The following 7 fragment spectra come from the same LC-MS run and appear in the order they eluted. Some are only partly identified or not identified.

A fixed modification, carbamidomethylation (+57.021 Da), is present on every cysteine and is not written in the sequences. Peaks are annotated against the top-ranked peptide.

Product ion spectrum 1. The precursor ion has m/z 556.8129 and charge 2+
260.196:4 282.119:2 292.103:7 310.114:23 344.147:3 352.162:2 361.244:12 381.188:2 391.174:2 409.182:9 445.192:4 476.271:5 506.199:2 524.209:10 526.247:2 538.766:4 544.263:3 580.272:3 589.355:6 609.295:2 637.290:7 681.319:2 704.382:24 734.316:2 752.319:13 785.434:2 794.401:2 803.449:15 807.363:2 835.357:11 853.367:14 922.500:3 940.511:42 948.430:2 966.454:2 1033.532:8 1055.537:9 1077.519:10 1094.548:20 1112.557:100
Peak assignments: {"y7": 785.434}
Ranked matches:
#1 GAAKVFTHGPK [0.55]
#2 anything else [0.45]
Likely interfering peptide: GDHVDLDTLK/2 at m/z 556.78, with y2 260.196, b3 310.114, y3 361.244, b4 409.182, y4 476.271, b5 524.209, y5 589.355, b6 637.290, y6 704.382, b7 752.319, y7 803.449, b8 853.367, y8 940.511, b9 966.454, y9 1055.537

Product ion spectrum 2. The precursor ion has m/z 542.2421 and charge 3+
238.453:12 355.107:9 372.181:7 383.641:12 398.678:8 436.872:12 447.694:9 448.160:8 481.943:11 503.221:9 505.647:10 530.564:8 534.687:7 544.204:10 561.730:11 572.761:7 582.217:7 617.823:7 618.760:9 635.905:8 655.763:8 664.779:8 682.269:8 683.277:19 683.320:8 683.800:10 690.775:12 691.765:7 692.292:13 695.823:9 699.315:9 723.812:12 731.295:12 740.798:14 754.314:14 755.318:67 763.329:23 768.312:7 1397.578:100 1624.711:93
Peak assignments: none made
Ranked matches: unknown

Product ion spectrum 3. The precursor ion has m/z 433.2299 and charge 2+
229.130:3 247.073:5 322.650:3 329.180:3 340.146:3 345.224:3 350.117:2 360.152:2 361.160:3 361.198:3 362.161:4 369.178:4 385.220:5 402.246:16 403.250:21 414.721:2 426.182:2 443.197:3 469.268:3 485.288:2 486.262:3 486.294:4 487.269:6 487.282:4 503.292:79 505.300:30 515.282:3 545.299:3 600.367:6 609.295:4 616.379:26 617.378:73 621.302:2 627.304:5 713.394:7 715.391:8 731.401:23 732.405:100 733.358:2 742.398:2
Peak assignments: none made
Ranked matches: unassigned
Part of the spectrum fits: MDLTGVAR/2 at m/z 431.73, with b2 247.073, y3 345.224, y4 402.246, y5 503.292, y6 616.379, y7 731.401

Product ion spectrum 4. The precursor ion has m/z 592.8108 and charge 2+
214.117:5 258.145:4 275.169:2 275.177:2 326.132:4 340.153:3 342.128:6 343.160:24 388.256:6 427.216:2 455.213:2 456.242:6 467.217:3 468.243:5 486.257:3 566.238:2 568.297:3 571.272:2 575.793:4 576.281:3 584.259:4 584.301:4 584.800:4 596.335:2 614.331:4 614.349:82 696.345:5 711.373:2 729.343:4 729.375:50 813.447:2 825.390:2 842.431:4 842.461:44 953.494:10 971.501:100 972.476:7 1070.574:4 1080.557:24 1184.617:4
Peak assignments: none made
Ranked matches: unassigned

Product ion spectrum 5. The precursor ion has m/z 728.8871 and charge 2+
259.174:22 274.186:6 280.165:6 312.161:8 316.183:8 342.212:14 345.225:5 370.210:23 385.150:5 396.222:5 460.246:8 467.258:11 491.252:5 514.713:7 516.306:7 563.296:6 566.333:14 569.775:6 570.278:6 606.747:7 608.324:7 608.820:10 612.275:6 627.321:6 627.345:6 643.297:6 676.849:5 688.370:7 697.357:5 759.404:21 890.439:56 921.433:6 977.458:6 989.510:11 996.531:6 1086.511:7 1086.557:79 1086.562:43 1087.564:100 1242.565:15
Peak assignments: none made
Ranked matches: not identified
Part of the spectrum fits: ALGQPVMAEVDAVR/2 at m/z 728.38, with y2 274.186, y3 345.225, b4 370.210, b5 467.258, b6 566.333, y7 759.404, y8 890.439, y9 989.510, y10 1086.562

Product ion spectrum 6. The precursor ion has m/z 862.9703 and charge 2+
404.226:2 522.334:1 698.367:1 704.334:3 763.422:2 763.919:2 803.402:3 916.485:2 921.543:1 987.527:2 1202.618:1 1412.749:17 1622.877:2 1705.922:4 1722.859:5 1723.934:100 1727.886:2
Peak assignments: none made
Ranked matches: none found
Part of the spectrum fits: TPLPLSQAIVNADGTAR/2 at m/z 862.47, with y4 404.226, y7 704.334, y8 803.402, y9 916.485, b9 921.543, y10 987.527, y12 1202.618, y14 1412.749, y16 1622.877

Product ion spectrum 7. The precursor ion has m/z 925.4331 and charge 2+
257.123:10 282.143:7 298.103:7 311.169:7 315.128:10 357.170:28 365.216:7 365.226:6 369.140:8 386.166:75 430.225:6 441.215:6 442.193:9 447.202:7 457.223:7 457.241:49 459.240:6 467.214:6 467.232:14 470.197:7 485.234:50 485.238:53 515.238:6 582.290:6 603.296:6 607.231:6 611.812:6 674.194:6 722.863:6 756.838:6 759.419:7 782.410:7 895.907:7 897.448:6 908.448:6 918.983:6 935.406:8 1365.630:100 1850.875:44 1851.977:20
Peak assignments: none made
Ranked matches: no reliable match

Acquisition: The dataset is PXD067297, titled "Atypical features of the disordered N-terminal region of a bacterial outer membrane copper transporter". Species sampled: Caulobacter vibrioides NA1000. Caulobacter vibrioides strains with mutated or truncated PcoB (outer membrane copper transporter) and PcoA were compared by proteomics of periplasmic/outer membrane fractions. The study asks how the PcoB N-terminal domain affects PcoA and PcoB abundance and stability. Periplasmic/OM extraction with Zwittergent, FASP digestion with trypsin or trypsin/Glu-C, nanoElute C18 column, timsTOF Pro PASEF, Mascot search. Sample details: strain: NA1000; medium: PYE. Digestion of the proteins employed trypsin. The mass spectrometer used for acquisition was timsTOF Pro.